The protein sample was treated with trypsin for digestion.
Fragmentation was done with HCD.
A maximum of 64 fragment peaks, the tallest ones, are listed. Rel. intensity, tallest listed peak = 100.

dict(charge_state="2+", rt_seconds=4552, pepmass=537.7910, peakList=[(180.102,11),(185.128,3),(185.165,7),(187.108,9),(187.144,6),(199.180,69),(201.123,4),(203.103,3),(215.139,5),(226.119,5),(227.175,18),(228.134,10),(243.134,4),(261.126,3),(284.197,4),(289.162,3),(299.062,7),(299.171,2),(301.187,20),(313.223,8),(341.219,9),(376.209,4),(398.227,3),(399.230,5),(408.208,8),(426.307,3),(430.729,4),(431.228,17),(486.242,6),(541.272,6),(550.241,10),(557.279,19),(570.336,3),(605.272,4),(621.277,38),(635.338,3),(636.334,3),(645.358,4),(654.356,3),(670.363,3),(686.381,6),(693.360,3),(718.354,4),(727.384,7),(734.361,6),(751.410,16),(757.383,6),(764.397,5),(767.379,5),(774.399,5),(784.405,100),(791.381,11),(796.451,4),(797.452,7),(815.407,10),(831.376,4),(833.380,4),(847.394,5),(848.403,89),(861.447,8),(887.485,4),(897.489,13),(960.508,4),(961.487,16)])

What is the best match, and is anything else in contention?
ILGGIANM(+15.99)NR
How sure: 99%

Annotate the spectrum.
289.162: y(2), 550.241: y(4), 621.277: y(5), 734.361: y(6), 791.381: y(7), 848.403: y(8), 961.487: y(9), 227.175: b(2), 284.197: b(3), 341.219: b(4), 486.242: y(4)-64, 557.279: y(5)-64, 670.363: y(6)-64, 727.384: y(7)-64, 784.405: y(8)-64, 831.376: y(8)-17, 897.489: y(9)-64, 199.180: a(2), 313.223: a(4), 228.134: internal LGG, 299.171: internal IAN
Apparently also in the isolation window: SVLESSGLPGK, charge 2, m/z 537.30; its peaks: 187.108: b(2), 301.187: y(3), 645.358: y(7), 774.399: y(8), 887.485: y(9)